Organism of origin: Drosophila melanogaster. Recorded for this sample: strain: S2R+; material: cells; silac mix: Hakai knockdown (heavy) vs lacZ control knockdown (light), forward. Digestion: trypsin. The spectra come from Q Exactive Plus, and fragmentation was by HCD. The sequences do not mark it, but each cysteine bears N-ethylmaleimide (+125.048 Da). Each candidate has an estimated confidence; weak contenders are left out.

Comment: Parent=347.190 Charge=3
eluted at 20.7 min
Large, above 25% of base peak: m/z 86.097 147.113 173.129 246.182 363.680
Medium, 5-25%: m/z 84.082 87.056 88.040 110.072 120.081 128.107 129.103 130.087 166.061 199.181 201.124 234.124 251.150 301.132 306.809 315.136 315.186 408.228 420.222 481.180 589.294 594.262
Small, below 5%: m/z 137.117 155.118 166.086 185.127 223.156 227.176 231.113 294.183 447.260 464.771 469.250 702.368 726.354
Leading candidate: SILHNNDVK
Probability correct: 99%
Runners-up: nothing close
Molecular formula: C44H74N14O15 | Intensity explained: 79% | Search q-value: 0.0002 | Neutral mass: 1038.548 Da | Stretches of unproven order: S1-I2, N5-D7
Interpreted peaks: 173.129 (a2), 86.097 (L/I immonium), 246.182 (y2), 363.680 (y6 2+), 147.113 (y1), 129.103 (y1-H2O), 420.222 (y7 2+), 251.150 (internal LH), 84.082 (K-NH3 immonium), 110.072 (H immonium), 199.181 (internal IL-CO), 130.087 (y1-NH3), 589.294 (y5), 87.056 (N immonium), 201.124 (b2), 481.180 (internal HNND), 88.040 (D immonium), 726.354 (y6), 223.156 (internal LH-CO), 227.176 (internal IL)